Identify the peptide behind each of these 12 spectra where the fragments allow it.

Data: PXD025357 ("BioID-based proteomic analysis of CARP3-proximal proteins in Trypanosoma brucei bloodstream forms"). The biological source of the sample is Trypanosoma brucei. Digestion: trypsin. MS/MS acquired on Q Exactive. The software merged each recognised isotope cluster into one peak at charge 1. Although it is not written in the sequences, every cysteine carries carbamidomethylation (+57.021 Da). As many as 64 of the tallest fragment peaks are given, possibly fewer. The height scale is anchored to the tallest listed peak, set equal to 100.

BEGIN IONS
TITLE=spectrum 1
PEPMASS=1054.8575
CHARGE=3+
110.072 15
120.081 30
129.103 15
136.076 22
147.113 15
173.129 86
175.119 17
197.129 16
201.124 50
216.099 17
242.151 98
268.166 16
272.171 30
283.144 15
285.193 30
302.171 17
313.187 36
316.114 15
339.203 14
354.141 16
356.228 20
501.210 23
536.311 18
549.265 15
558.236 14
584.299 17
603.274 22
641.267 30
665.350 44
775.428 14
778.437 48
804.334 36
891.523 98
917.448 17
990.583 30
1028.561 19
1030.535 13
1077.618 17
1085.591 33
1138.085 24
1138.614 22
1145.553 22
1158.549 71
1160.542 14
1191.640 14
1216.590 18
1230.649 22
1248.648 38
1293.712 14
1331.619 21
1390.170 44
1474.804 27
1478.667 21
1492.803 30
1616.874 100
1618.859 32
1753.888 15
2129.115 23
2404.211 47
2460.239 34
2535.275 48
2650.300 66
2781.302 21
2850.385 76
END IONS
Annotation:
y16: 1616.874
b3: 242.151
y26: 2850.385
y24: 2650.300
y23: 2535.275
y22: 2404.211
y25^2+: 1390.170
y12: 1248.648
b4: 313.187
y11: 1085.591
imm. F: 120.081
a4: 285.193
y21^2+: 1138.085
y12-H2O: 1230.649
imm. Y: 136.076
y10: 1028.561
y1: 175.119
y4-NH3^2+: 216.099
internal AED: 316.114
imm. H: 110.072
y5: 549.265
y7: 775.428
Proposed sequence: AGLAAEDMEFVQFHPTGIYGPGVLITEGSR
Probability: 90%
Error: +0.5 ppm | Explained intensity: 42% | Taxon: Trypanosoma brucei

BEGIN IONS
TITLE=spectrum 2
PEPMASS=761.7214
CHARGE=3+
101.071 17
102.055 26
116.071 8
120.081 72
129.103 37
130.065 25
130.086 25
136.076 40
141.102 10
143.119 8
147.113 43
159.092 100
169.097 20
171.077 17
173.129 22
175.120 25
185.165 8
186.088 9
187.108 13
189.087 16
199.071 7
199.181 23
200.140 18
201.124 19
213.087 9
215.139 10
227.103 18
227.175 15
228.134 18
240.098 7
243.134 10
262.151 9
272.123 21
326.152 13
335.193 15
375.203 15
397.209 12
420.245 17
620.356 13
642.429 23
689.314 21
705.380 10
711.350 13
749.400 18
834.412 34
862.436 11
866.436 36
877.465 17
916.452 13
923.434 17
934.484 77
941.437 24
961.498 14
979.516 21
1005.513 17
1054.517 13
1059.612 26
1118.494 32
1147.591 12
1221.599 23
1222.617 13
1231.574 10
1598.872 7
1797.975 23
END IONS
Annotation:
imm. W: 159.092
y9: 934.484
imm. F: 120.081
y1: 147.113
y1-H2O: 129.103
y15^2+: 834.412
imm. E: 102.055
y1-NH3: 130.086
y12: 1221.599
b3-H2O: 272.123
y7: 749.400
y8: 877.465
imm. Q: 101.071
y4: 420.245
y10: 1005.513
b2-H2O: 171.077
b2: 189.087
y7^2+: 375.203
y6: 620.356
Proposed sequence: STTVNLFLWDTAGQETVSSVK
Probability: 99%
Error: -0.3 ppm | Explained intensity: 45% | Taxon: Trypanosoma brucei

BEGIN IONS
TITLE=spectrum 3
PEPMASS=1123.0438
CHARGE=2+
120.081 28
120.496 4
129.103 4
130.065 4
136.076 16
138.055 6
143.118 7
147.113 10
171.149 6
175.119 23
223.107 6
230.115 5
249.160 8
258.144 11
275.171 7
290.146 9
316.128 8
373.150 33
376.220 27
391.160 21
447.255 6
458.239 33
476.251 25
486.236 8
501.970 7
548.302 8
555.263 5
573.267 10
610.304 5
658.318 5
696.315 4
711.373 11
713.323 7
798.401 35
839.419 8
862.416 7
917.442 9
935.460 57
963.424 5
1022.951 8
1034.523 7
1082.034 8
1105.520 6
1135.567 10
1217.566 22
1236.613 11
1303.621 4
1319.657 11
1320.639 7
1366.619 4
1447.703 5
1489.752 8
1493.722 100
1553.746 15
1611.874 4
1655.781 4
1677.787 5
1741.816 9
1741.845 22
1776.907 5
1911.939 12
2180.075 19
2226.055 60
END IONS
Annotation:
y8: 935.460
y7: 798.401
b4-H2O: 373.150
imm. F: 120.081
y3: 376.220
y16: 1741.845
b4: 391.160
imm. Y: 136.076
y14: 1553.746
y18: 1911.939
y12-CH4SO: 1319.657
y2-NH3: 258.144
y6: 711.373
y11: 1236.613
y10: 1135.567
y1: 147.113
b6-H2O: 573.267
y8-H2O: 917.442
b3-H2O: 316.128
b5-H2O: 486.236
y5: 548.302
y14-CH4SO: 1489.752
b9: 862.416
y2: 275.171
y9: 1034.523
y4: 447.255
internal TQ: 230.115
y11-NH3^2+: 610.304
b14: 1447.703
y12-NH3: 1366.619
y1-H2O: 129.103
Proposed sequence: EGFGISTGLM(ox)TTVHSYTATQK
Probability: 99%
Error: -0.1 ppm | Explained intensity: 50%

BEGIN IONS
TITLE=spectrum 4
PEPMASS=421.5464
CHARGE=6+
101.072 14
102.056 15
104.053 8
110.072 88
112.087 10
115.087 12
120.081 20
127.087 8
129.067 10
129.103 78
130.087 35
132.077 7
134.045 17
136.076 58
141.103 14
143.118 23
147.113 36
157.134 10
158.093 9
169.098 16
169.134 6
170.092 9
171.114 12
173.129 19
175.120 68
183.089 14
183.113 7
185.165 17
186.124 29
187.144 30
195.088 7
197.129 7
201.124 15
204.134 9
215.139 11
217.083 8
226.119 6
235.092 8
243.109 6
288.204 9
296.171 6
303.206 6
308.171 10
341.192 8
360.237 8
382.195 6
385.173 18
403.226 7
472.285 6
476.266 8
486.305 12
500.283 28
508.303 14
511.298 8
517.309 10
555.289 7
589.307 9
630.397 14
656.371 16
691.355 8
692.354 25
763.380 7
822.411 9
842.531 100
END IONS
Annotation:
imm. H: 110.072
y1-H2O: 129.103
imm. Y: 136.076
y1: 147.113
y1-NH3: 130.087
y2-H2O: 186.124
y6: 692.354
imm. E: 102.056
imm. Q: 101.072
imm. R-NH3: 112.087
internal AHV: 308.171
a2: 157.134
y2: 204.134
imm. M: 104.053
y3: 341.192
y7: 763.380
y5: 555.289
y7^2+: 382.195
Proposed sequence: ALMDYPEQIRNMSVIAHVDHGK
Probability: 90%
Error: -0.6 ppm | Explained intensity: 40% | Taxon: Trypanosoma brucei

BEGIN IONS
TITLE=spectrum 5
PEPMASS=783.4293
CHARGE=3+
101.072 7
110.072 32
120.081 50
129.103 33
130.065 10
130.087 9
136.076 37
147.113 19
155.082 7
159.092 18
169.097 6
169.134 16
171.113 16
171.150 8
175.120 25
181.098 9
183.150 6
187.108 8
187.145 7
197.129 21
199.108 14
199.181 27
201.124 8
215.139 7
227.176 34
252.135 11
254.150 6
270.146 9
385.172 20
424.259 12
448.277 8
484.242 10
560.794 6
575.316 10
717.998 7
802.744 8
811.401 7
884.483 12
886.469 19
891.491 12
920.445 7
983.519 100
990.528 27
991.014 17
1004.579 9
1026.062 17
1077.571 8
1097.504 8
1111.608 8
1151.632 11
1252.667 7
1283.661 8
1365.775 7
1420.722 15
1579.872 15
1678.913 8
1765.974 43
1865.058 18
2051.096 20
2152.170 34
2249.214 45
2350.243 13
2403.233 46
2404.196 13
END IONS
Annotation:
b10: 983.519
imm. F: 120.081
y21: 2249.214
y16: 1765.974
y20: 2152.170
y1-H2O: 129.103
y18^2+: 990.528
b2: 197.129
internal PTAD: 385.172
y19: 2051.096
y1: 147.113
y17: 1865.058
y19^2+: 1026.062
a2: 169.134
internal PT-CO: 171.113
y14: 1579.872
internal PT: 199.108
y8: 891.491
b17-H2O^2+: 884.483
y10: 1151.632
internal PTA-H2O: 252.135
b5: 484.242
y1-NH3: 130.087
y9: 1004.579
internal PT-H2O: 181.098
internal PTA: 270.146
internal VS: 187.108
y15: 1678.913
y4: 448.277
internal SI: 201.124
internal LT: 215.139
y12: 1365.775
y11: 1252.667
internal LT-CO: 187.145
internal VS-H2O: 169.097
Proposed sequence: VPTADVSVVDLTFIATRDTSIK
Probability: 99%
Error: +1.1 ppm | Explained intensity: 61%

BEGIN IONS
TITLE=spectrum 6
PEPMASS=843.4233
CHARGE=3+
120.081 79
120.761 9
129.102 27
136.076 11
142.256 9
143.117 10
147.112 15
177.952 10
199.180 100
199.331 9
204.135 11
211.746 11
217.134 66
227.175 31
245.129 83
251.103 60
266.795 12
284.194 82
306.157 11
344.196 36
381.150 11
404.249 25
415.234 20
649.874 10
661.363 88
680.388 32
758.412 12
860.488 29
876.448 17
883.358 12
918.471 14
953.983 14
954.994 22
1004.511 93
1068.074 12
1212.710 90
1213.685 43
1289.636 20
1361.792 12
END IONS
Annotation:
y12: 1212.710
y6: 661.363
imm. F: 120.081
a2: 251.103
internal PFV: 344.196
y13^2+: 680.388
y8: 860.488
y1-H2O: 129.102
internal PFVA: 415.234
y1: 147.112
y18^2+: 953.983
y17^2+: 918.471
imm. Y: 136.076
Proposed sequence: DYPFVAMDTEFPGVVAKPVGNFK
Probability: 90%
Error: +0.9 ppm | Explained intensity: 41% | Taxon: Trypanosoma brucei

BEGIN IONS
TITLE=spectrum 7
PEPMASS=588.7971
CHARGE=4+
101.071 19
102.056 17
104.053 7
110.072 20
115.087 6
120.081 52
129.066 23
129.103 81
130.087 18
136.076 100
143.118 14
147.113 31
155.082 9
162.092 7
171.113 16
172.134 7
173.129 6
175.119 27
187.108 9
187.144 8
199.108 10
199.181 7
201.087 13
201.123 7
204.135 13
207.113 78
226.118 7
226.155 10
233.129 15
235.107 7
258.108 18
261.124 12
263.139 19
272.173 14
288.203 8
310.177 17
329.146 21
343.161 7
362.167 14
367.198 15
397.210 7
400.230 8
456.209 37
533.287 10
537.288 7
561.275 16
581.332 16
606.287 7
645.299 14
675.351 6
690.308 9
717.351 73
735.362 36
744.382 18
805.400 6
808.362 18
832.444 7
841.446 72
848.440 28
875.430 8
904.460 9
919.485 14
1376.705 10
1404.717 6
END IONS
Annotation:
imm. Y: 136.076
y1-H2O: 129.103
a2: 207.113
imm. F: 120.081
internal PKDD: 456.209
y1: 147.113
imm. H: 110.072
imm. Q: 101.071
y1-NH3: 130.087
y2: 310.177
b6: 690.308
y7: 875.430
b2: 235.107
imm. M: 104.053
Proposed sequence: SFPKDDPSQKPHLTSFMVYK
Probability: 90%
Error: -1.2 ppm | Explained intensity: 39%

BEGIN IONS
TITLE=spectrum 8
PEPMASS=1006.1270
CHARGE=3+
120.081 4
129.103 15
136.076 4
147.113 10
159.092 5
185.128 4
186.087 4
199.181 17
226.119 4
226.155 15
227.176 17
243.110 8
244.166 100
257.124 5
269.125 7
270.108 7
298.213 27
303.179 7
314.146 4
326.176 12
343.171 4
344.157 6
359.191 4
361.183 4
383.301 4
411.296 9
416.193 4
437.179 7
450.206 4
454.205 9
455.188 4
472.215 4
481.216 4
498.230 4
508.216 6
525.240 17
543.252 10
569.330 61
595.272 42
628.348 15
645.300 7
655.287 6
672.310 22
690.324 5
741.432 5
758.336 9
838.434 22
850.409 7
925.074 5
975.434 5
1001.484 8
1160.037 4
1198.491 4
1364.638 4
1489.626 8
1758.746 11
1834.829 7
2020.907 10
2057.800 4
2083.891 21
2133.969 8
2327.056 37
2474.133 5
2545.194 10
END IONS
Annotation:
y2: 244.166
y5: 569.330
internal PGDPLD: 595.272
y19: 2327.056
b8-H2O: 672.310
y8: 838.434
b7-H2O: 525.240
y1-H2O: 129.103
y2-H2O: 226.155
y1: 147.113
b7: 543.252
y21: 2545.194
b6-H2O: 454.205
y9: 1001.484
internal GGQ: 243.110
internal PGD: 270.108
b4-H2O: 269.125
b5: 344.157
internal QQ: 257.124
b8: 690.324
y20: 2474.133
imm. W: 159.092
b6: 472.215
imm. F: 120.081
y3: 359.191
internal PQ: 226.119
internal GGQA: 314.146
internal GQ: 186.087
imm. Y: 136.076
b6-NH3: 455.188
Proposed sequence: AGTGGQAFPQCVFDHWQQYPGDPLDPK
Probability: 90%
Error: -0.6 ppm | Explained intensity: 63% | Taxon: Trypanosoma brucei

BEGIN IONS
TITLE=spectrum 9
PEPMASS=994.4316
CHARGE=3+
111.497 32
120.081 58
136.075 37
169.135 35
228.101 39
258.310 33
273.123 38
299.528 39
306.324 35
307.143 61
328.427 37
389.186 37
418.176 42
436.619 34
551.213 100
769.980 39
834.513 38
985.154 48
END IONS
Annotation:
y4: 551.213
y2: 307.143
imm. F: 120.081
y3-H2O: 418.176
imm. Y: 136.075
Proposed sequence: GFSGDGYPNM(ox)LLDDGGDLTNYVLDECK
Probability: 60%

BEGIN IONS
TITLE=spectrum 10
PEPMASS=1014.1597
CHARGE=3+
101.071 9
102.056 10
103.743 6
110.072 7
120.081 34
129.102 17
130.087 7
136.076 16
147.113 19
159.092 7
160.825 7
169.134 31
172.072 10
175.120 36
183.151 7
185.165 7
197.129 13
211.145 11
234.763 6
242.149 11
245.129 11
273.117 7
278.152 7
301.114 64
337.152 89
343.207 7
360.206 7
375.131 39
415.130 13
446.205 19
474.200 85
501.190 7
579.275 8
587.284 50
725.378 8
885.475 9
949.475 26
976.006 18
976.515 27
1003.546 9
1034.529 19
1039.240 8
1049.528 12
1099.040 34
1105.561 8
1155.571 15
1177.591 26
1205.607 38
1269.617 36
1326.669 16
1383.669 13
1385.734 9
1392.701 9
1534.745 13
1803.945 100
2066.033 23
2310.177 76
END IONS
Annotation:
y16: 1803.945
y20: 2310.177
b3: 301.114
internal NEM: 375.131
imm. F: 120.081
y19^2+: 1099.040
y17^2+ iso1: 976.515
y8: 949.475
y10: 1177.591
y18: 2066.033
y1: 147.113
y17^2+: 976.006
y1-H2O: 129.102
y20^2+: 1155.571
b4-NH3: 415.130
imm. E: 102.056
b2: 172.072
y1-NH3: 130.087
y2: 278.152
a3: 273.117
Proposed sequence: GNEMAEVLMDFPTLTTIIDGREESIMK
Probability: 90%
Error: -1.0 ppm | Explained intensity: 46% | Taxon: Trypanosoma brucei

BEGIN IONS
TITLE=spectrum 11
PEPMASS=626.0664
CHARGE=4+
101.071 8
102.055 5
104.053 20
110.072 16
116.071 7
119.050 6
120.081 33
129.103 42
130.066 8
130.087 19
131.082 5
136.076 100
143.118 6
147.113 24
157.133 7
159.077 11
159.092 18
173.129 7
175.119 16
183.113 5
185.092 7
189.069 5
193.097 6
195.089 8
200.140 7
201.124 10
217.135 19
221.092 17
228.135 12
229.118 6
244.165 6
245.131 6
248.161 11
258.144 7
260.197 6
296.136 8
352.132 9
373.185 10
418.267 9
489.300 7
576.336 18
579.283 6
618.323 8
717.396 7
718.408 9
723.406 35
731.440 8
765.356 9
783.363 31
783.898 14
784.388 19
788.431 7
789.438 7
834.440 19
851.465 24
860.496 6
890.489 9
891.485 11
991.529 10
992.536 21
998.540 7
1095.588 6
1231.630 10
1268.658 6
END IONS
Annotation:
imm. Y: 136.076
y1-H2O: 129.103
y1: 147.113
imm. M: 104.053
y1-NH3: 130.087
imm. W: 159.092
b2: 221.092
imm. H: 110.072
y14^2+: 783.898
internal VSW: 373.185
b3: 352.132
y6: 731.440
y11: 1268.658
y7: 860.496
y2: 260.197
a2: 193.097
imm. E: 102.055
Proposed sequence: YGMINLDKPSNPSSHEVVSWIK
Probability: 90%
Error: -2.2 ppm | Explained intensity: 39% | Taxon: Trypanosoma brucei

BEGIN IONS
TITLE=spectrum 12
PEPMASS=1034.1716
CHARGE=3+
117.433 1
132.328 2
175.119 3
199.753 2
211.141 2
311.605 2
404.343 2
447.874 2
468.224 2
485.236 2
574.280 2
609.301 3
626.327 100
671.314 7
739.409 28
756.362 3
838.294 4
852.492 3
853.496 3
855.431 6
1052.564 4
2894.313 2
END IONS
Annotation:
y5: 626.327
y6: 739.409
b9: 855.431
y9: 1052.564
y5-NH3: 609.301
b8: 756.362
y7: 852.492
y7 iso1: 853.496
y1: 175.119
internal IP: 211.141
Proposed sequence: WAAAGDALVAATPDESMYDIEAIIPPQER
Probability: 90%
Error: +2.3 ppm | Explained intensity: 85% | Taxon: Trypanosoma brucei